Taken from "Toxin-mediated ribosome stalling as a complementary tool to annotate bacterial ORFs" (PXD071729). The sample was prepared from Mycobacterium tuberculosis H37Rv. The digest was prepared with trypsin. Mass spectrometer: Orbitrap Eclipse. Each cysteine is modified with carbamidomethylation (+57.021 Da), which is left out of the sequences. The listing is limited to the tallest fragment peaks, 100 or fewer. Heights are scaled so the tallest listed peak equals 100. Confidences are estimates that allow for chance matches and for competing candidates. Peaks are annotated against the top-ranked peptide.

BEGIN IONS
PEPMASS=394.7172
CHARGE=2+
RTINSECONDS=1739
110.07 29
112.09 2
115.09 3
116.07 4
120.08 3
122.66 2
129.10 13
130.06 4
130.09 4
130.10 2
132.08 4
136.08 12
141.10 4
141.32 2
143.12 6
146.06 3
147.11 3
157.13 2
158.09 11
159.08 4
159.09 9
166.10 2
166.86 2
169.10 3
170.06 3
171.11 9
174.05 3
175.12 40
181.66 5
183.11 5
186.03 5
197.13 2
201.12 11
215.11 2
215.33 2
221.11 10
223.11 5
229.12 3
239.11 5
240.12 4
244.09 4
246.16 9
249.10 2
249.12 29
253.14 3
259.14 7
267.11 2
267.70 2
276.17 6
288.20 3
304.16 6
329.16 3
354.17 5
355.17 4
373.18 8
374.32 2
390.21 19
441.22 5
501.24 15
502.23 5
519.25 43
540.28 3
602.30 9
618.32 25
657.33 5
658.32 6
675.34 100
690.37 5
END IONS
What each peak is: y1 +R 175.12 | y2 +T 276.17 | y3 +N 390.21 | y4 +E 519.25 | y5 +V 618.32 | y6 +G 675.34 | b2 +LG 171.11 | y1-NH3 158.09 | y2-NH3 259.14 | y3-NH3 373.18 | y4-H2O 501.24 | y4-NH3 502.23 | y6-H2O 657.33 | y6-NH3 658.32 | a2 143.12 | VE-CO internal 201.12 | VE internal 229.12 | EN internal 244.09 | imm. R-NH3 112.09
Top hit: LGVENTR
Confidence: very strong, 99%
Runners-up: none close
Modified residues: none
Molecular formula: C32H57N11O12
Precursor error: +1.3 ppm
Intensity explained: 55%
Backbone bonds with an ion: 6 of 6
Protein match: Probable conserved transmembrane protein (Rv0996, O05579)
Residues: 300-306
Species: Mycobacterium tuberculosis
Observed mass: 787.420 Da
Order not fixed by the main ion series: none